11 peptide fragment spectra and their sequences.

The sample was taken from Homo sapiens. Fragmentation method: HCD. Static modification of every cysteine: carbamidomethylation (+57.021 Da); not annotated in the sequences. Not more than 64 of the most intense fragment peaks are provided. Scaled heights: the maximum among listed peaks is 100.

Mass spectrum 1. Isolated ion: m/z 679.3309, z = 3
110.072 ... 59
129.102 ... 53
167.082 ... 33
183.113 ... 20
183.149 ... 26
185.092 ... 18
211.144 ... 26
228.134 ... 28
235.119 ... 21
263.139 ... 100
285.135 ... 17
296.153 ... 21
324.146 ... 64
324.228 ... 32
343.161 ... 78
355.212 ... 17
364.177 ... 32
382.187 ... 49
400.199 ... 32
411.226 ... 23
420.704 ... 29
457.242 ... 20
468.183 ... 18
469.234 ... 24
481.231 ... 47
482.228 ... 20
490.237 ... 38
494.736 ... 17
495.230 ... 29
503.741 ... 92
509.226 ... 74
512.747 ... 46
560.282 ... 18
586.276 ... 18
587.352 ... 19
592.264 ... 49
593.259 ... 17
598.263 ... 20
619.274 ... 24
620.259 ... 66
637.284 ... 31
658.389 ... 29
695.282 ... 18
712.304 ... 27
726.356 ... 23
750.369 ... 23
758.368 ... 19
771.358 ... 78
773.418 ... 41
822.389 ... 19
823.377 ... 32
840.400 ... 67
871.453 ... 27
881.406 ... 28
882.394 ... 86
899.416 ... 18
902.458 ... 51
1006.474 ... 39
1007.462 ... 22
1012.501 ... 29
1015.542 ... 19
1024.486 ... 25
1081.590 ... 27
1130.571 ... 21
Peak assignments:
mz,ion
263.139,y2 +PF
400.199,y3 +H
586.276,y4 +W
771.358,y6 +GQ
899.416,y7 +Q
1012.501,y8 +I
726.356,b6
840.400,b7 +N
420.704,b7(2+)
469.234,b8(2+) +P
1024.486,b9 +S
512.747,b9(2+)
382.187,y3-H2O
882.394,y7-NH3
355.212,b3-H2O
822.389,b7-H2O
823.377,b7-NH3
1006.474,b9-H2O
1007.462,b9-NH3
503.741,b9-H2O(2+)
560.282,b10-H2O(2+)
468.183,internal HTDN
509.226,internal GQWH
598.263,internal PFHTD
712.304,internal PFHTDN
110.072,H immonium
Potential peptides:
* KPFHTDNPSIQGQWHPF	0.99
Molecular formula: C95H130N26O25 | Calculated mass: 2034.9700 Da | Precursor neutral mass: 2034.971 Da

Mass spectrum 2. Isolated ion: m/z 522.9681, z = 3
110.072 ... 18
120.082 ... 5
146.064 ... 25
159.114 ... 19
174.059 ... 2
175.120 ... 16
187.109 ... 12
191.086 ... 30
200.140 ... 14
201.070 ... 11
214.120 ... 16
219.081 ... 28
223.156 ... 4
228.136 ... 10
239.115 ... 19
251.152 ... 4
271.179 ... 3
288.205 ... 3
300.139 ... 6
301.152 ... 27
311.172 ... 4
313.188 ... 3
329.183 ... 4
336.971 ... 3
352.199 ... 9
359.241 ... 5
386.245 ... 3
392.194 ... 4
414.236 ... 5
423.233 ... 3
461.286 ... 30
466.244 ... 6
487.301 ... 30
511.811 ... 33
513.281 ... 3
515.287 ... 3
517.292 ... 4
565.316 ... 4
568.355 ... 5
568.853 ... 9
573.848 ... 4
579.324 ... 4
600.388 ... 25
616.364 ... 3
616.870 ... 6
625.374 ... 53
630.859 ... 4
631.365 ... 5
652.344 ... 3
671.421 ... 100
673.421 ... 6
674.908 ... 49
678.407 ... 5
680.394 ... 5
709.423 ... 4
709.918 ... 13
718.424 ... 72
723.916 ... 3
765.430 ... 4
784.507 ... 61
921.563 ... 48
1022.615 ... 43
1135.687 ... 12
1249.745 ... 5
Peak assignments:
mz,ion
175.120,y1 +R
288.205,y2 +L
359.241,y3 +A
487.301,y4 +Q
600.388,y5 +I
671.421,y6 +A
784.507,y7 +I
921.563,y8 +H
461.286,y8(2+)
1022.615,y9 +T
511.811,y9(2+)
1135.687,y10 +I
568.355,y10(2+)
1249.745,y11 +N
625.374,y11(2+)
674.908,y12(2+) +V
718.424,y13(2+) +S
219.081,b2 +MS
392.194,b7(2+)
271.179,y2-NH3
616.364,y11-H2O(2+)
709.423,y13-H2O(2+)
709.918,y13-NH3(2+)
201.070,b2-H2O
300.139,b3-H2O
191.086,a2
517.292,p-NH3(3+)
159.114,internal SV-CO
187.109,internal SV
200.140,internal NI-CO
214.120,internal VN
223.156,internal HI-CO
228.136,internal NI
239.115,internal TH
251.152,internal HI
301.152,internal SVN
311.172,internal NIT-H2O
313.188,internal AIQ
329.183,internal NIT
352.199,internal ITH
414.236,internal SVNI
423.233,internal THIA
466.244,internal NITH
110.072,H immonium
Potential peptides:
* MSVNITHIAIQALR	0.99
Molecular formula: C68H119N21O19S | Calculated mass: 1565.8712 Da | Precursor neutral mass: 1565.882 Da

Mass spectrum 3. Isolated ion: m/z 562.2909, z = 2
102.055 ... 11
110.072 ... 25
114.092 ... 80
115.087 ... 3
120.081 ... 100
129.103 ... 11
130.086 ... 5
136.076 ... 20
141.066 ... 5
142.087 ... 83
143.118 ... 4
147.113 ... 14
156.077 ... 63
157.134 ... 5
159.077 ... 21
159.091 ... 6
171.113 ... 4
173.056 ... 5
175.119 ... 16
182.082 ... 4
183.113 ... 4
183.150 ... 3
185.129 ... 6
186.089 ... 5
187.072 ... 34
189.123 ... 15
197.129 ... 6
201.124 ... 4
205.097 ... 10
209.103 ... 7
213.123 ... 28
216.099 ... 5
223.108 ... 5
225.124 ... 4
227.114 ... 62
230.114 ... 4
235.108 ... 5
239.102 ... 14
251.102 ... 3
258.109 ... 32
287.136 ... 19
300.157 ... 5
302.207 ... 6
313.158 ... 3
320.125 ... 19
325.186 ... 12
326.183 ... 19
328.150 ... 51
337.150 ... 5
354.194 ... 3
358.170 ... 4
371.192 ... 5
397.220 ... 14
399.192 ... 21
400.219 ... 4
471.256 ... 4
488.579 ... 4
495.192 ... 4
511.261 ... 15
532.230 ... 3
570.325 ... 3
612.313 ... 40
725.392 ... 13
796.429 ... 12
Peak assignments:
mz,ion
156.077,y1 +H
227.114,y2 +A
326.183,y3 +V
397.220,y4 +A
511.261,y5 +N
612.313,y6 +T
725.392,y7 +L
796.429,y8 +A
142.087,b1 +(ac)-V
213.123,b2 +A
328.150,b3 +D
399.192,b4 +A
209.103,y2-H2O
354.194,y7-H2O(2+)
114.092,a1
185.129,a2
300.157,a3
371.192,a4
143.118,internal AV-CO
159.077,internal AD-CO
171.113,internal AV
186.089,internal NA
187.072,internal AD
216.099,internal TN
258.109,internal ADA
287.136,internal TNA
400.219,internal ALTN
110.072,H immonium
Potential peptides:
* (ac)-VADALTNAVAH	0.99
Molecular formula: C48H78N14O17 | Calculated mass: 1122.5669 Da | Precursor neutral mass: 1122.567 Da

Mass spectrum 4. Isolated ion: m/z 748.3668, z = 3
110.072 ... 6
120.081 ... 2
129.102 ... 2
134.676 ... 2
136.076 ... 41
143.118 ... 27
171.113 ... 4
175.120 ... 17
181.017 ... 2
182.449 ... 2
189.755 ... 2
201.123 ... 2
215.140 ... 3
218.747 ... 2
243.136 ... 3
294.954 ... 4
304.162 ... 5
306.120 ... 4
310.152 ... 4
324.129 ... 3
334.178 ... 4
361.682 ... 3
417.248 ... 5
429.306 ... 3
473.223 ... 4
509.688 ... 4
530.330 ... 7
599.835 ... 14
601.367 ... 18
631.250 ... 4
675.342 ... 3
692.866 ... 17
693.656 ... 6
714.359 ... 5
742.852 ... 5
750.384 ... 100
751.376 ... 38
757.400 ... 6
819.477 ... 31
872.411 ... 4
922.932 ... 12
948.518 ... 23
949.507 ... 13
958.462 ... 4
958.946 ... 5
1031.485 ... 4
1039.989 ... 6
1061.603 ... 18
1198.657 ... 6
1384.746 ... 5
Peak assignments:
mz,ion
175.120,y1 +R
304.162,y2 +E
417.248,y3 +L
530.330,y4 +L
601.367,y5 +A
819.477,y7 +AF
948.518,y8 +E
1061.603,y9 +L
1198.657,y10 +H
599.835,y10(2+)
692.866,y12(2+) +GE
215.140,internal LE-CO
243.136,internal LE
306.120,internal GEH-H2O
310.152,internal ATH
324.129,internal GEH
110.072,H immonium
120.081,F immonium
136.076,Y immonium
Potential peptides:
* (ac)-LYATHACGEHLEAFALLER	0.90
Molecular formula: C100H151N27O30S | Calculated mass: 2242.0841 Da | Precursor neutral mass: 2242.079 Da

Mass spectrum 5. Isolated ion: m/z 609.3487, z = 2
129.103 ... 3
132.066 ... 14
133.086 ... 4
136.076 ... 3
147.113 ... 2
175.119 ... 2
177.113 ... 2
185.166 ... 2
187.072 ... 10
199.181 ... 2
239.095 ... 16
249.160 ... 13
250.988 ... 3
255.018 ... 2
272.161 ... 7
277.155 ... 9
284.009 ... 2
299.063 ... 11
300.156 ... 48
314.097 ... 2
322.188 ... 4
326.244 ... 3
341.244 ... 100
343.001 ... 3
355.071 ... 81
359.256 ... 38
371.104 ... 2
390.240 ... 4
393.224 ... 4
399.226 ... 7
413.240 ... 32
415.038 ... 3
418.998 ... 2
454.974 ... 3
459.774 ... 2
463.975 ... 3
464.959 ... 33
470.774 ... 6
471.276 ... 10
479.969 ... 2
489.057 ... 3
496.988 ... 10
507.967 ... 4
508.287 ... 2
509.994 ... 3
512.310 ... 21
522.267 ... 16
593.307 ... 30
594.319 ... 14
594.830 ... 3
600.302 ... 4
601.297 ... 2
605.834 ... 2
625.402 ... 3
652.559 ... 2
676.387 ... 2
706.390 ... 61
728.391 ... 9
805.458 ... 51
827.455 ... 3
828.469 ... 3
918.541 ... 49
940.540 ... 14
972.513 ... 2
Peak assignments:
mz,ion
175.119,y1 +R
322.188,y2 +F
393.224,y3 +A
522.267,y4 +E
593.307,y5 +A
706.390,y6 +I
805.458,y7 +V
918.541,y8 +L
459.774,y8(2+)
187.072,b2 +DA
300.156,b3 +I
413.240,b4 +L
512.310,b5 +V
272.161,a3
326.244,internal ILV
Potential peptides:
* DAILVIAEAFR	0.99
Molecular formula: C56H92N14O16 | Calculated mass: 1216.6816 Da | Precursor neutral mass: 1216.683 Da

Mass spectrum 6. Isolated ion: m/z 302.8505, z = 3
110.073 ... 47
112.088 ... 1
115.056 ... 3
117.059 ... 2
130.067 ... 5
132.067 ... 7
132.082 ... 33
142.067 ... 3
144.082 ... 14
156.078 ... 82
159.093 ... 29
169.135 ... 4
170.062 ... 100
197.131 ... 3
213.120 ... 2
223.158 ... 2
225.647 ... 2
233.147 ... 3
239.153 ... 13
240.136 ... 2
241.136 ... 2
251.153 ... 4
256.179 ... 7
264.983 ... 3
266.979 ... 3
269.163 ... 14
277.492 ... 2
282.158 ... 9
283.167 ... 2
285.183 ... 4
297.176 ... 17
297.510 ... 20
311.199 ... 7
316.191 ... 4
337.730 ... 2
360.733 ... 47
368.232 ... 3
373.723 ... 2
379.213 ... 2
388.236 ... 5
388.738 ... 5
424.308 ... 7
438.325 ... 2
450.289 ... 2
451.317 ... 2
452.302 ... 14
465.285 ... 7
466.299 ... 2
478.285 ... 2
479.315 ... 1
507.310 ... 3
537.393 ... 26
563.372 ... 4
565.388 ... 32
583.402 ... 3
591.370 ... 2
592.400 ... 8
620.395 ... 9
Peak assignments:
mz,ion
156.078,y1 +H
269.163,y2 +L
368.232,y3 +V
465.285,y4 +P
233.147,y4(2+)
311.199,y5(2+) +R
360.733,y6(2+) +V
251.153,y2-H2O
213.120,b3-NH3(2+)
297.176,p-NH3(3+)
452.302,internal VRPV
110.073,H immonium
112.088,R-NH3 immonium
159.093,W immonium
Potential peptides:
* WVRPVLH	0.99
Molecular formula: C44H67N13O8 | Calculated mass: 905.5236 Da | Precursor neutral mass: 905.530 Da

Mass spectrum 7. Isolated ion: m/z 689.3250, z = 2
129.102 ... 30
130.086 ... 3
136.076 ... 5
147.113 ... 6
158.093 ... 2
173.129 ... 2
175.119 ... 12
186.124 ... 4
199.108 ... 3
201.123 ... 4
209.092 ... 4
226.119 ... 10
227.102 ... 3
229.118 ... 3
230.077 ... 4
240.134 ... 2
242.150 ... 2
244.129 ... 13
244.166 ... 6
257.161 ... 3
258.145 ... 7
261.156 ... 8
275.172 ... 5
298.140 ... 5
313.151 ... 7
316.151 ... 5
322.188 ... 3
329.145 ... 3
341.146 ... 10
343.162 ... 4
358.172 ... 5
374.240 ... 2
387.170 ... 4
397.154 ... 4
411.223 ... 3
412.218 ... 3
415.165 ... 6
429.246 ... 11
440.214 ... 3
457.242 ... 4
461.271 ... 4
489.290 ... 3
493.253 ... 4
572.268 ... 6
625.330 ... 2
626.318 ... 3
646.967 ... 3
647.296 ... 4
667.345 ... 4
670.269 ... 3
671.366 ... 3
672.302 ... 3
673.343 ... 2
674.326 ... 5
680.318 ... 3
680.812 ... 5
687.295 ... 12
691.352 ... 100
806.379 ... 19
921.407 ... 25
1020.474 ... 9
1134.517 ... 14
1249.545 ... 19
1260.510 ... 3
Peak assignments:
mz,ion
175.119,y1 +R
322.188,y2 +F
493.253,y4 +GN
691.352,y6 +PT
806.379,y7 +D
921.407,y8 +D
1020.474,y9 +V
1134.517,y10 +N
1249.545,y11 +D
244.129,b2 +KD
358.172,b3 +N
457.242,b4 +V
572.268,b5 +D
687.295,b6 +D
158.093,y1-NH3
673.343,y6-H2O
674.326,y6-NH3
226.119,b2-H2O
227.102,b2-NH3
341.146,b3-NH3
440.214,b4-NH3
670.269,b6-NH3
429.246,a4
680.318,p-H2O(2+)
680.812,p-NH3(2+)
199.108,internal PT
230.077,internal DN
329.145,internal DNV
Potential peptides:
* KDNVDDPTGNFR	0.99
Molecular formula: C57H88N18O22 | Calculated mass: 1376.6321 Da | Precursor neutral mass: 1376.635 Da

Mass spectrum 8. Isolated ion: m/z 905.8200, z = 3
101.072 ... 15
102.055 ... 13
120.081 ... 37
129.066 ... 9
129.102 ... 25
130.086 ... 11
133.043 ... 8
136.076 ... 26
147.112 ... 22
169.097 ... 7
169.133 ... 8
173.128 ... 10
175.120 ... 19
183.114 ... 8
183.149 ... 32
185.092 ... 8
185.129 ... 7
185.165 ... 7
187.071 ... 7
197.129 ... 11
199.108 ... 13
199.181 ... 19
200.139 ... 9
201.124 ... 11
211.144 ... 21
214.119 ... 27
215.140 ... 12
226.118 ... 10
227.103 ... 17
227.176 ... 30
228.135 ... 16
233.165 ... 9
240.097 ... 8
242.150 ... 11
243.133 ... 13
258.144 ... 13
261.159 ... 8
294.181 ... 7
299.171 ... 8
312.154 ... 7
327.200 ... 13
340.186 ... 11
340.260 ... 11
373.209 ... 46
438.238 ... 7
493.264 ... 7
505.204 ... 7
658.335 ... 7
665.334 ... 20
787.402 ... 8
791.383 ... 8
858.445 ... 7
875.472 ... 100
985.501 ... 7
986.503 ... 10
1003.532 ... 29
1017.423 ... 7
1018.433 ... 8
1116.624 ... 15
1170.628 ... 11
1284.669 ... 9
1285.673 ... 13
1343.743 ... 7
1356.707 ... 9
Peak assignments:
mz,ion
175.120,y1 +R
665.334,y6
875.472,y8 +PI
438.238,y8(2+)
1003.532,y9 +Q
1116.624,y10 +L
1343.743,y12 +NL
214.119,b2 +VN
327.200,b3 +L
787.402,b7
858.445,y8-NH3
986.503,y9-NH3
493.264,y9-H2O(2+)
299.171,internal NLA
101.072,Q immonium
120.081,F immonium
Potential peptides:
* VNLAQNFVGSNNINLLQPIGQFGTR via the M+1 peak	0.90
Molecular formula: C120H192N36O36 | Calculated mass: 2713.4300 Da | Precursor neutral mass: 2714.438 Da (M+1 peak)

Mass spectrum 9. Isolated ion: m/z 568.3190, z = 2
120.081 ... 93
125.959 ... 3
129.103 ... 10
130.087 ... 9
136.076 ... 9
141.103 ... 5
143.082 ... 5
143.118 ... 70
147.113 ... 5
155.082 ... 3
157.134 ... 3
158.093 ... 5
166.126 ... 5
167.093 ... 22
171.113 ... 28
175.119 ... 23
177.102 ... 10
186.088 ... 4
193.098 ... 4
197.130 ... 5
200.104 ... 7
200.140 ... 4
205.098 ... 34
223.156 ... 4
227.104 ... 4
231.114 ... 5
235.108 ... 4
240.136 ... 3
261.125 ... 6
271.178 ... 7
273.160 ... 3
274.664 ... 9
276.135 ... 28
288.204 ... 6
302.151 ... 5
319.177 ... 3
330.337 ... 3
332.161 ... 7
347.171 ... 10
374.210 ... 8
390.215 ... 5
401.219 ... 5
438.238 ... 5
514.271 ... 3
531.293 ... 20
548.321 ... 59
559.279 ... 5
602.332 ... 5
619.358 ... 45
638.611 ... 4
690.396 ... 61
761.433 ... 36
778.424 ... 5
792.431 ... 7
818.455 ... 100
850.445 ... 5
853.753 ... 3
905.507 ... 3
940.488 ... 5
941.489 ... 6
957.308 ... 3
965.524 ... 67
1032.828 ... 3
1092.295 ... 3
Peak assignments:
mz,ion
175.119,y1 +R
288.204,y2 +L
548.321,y4 +PY
619.358,y5 +A
690.396,y6 +A
761.433,y7 +A
818.455,y8 +G
965.524,y9 +F
171.113,b2 +AV
158.093,y1-NH3
271.178,y2-NH3
531.293,y4-NH3
602.332,y5-NH3
401.219,y8-NH3(2+)
143.118,a2
143.082,internal AA
177.102,internal FG-CO
200.104,internal GAA
205.098,internal FG
240.136,internal AAP
261.125,internal PY
276.135,internal FGA
332.161,internal APY
347.171,internal FGAA
374.210,internal PYL
120.081,F immonium
136.076,Y immonium
Potential peptides:
* AVFGAAAPYLR	0.99
Molecular formula: C54H82N14O13 | Calculated mass: 1134.6186 Da | Precursor neutral mass: 1134.623 Da

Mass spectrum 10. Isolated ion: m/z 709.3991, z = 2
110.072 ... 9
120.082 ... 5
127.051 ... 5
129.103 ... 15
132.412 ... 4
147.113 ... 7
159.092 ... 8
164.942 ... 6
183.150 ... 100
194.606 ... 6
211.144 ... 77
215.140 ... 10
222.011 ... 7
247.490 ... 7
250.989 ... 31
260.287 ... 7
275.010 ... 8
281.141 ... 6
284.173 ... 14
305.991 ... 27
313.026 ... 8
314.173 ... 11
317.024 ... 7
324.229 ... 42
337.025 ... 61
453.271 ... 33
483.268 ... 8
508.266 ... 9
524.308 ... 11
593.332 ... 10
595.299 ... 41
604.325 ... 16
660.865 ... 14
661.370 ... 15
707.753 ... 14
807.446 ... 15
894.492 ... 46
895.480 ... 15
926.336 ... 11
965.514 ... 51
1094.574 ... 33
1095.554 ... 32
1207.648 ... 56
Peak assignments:
mz,ion
147.113,y1 +K
284.173,y2 +H
508.266,y4 +SH
595.299,y5 +S
807.446,y7 +VL
894.492,y8 +S
965.514,y9 +A
483.268,y9(2+)
1094.574,y10 +E
1207.648,y11 +L
604.325,y11(2+)
660.865,y12(2+) +I
211.144,b2 +PI
324.229,b3 +L
453.271,b4 +E
524.308,b5 +A
129.103,y1-H2O
593.332,b6-H2O
183.150,a2
314.173,internal LEA
110.072,H immonium
661.370,y12(2+)+i
Potential peptides:
* PILEASVLSSHHK	0.99
Molecular formula: C63H104N18O19 | Calculated mass: 1416.7725 Da | Precursor neutral mass: 1416.784 Da

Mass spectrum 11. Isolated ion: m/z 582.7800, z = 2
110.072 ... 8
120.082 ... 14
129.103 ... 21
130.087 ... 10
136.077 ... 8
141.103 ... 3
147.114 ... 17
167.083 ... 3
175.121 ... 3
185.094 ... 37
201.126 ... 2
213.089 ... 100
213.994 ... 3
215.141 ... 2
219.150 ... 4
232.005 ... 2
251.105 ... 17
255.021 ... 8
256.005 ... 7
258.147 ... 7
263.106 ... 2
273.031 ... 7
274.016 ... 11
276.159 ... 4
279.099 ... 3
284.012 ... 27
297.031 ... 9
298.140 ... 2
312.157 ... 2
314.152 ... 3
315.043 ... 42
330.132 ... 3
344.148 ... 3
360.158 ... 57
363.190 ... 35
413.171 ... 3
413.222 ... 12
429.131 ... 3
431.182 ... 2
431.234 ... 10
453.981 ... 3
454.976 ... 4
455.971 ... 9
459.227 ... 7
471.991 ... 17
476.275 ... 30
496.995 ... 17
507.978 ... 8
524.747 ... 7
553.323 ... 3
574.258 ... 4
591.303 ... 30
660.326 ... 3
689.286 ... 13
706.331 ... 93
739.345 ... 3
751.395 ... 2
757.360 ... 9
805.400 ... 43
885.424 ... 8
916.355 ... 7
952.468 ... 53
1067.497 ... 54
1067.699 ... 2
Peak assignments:
mz,ion
147.114,y1 +K
276.159,y2 +E
363.190,y3 +S
476.275,y4 +I
591.303,y5 +D
706.331,y6 +N(deam)
805.400,y7 +V
952.468,y8 +F
1067.497,y9 +D
213.089,b2 +PD
360.158,b3 +F
459.227,b4 +V
574.258,b5 +N(deam)
689.286,b6 +D
129.103,y1-H2O
130.087,y1-NH3
258.147,y2-H2O
185.094,a2
431.234,a4
201.126,internal IS
263.106,internal DF
330.132,internal VN(deam)D
344.148,internal N(deam)DI
431.182,internal N(deam)DIS
120.082,F immonium
Potential peptides:
* PDFVN(deam)DISEK	0.99
Molecular formula: C51H77N11O20 | Calculated mass: 1163.5346 Da | Precursor neutral mass: 1163.545 Da